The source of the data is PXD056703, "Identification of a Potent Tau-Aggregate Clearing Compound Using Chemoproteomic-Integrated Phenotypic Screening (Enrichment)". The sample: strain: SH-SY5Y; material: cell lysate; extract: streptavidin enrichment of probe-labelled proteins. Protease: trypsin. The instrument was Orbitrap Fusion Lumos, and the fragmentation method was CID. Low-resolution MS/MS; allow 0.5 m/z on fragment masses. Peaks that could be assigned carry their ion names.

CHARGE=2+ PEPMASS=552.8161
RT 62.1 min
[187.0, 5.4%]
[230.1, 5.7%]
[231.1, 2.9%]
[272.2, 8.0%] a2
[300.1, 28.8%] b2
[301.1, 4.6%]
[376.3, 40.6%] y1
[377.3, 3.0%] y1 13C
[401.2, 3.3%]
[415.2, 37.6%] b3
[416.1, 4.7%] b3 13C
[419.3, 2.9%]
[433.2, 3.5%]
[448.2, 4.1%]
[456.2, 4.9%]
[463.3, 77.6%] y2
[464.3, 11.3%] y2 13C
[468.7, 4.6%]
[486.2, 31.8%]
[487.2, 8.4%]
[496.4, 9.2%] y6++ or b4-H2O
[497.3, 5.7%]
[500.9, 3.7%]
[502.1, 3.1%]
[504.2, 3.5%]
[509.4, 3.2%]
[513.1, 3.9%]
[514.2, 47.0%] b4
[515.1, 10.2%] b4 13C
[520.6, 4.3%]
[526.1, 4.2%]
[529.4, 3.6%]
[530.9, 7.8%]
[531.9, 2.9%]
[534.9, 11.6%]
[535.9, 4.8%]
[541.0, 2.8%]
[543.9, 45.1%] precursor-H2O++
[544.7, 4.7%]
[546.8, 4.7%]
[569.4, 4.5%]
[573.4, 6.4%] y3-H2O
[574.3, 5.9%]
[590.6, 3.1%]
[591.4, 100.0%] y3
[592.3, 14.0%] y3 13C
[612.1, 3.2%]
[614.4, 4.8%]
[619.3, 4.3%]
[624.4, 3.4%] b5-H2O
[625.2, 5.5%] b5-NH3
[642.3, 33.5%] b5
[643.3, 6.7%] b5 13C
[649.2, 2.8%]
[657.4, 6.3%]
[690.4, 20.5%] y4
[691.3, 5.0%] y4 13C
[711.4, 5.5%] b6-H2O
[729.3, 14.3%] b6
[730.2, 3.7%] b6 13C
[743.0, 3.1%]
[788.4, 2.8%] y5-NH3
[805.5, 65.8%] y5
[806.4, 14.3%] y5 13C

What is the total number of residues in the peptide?
Peptide length = 7 residues.

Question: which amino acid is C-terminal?
K (lysine).

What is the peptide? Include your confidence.
LWDVQSK(tmt)
ID confidence: 0.99
Next best: -

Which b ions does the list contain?
b2, b3, b4, b5 and b6.